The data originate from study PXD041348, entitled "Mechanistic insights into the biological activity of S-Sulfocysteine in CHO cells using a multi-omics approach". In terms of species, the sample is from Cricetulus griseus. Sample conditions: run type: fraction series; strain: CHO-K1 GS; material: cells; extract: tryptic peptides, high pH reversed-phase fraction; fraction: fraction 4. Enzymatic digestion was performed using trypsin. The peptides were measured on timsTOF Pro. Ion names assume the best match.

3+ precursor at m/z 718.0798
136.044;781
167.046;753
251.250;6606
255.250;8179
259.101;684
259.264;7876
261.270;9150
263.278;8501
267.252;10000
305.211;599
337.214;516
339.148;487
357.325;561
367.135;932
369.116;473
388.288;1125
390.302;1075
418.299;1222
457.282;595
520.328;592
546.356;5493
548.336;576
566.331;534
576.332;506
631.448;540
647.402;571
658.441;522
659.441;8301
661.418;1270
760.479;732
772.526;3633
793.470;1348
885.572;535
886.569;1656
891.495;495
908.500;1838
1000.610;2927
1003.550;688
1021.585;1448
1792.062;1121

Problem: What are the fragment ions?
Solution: 659.441 (b3), 546.356 (b2), 772.526 (b4), 1000.610 (b6), 908.500 (y5), 886.569 (b5), 1021.585 (y6), 793.470 (y4), 661.418 (LDK[+304.2071] internal), 418.299 (b1), 1792.062 (b10), 390.302 (a1), 647.402 (DK[+304.2071]V internal), 631.448 (a3)

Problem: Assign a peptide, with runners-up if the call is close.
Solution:
1. [+304.2071]-IQLINNMLDK[+304.2071]VNE: high, 99%

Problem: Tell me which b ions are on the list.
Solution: b1, b2, b3, b4, b5, b6 and b10.

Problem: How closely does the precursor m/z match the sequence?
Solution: The calculated m/z comes out at 718.0812, for an error of -2.0 ppm.

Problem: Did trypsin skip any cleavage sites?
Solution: n = 1; after K10.

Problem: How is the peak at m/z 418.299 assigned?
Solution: m/z 418.299 is b1: the first residue (I), charge 1+.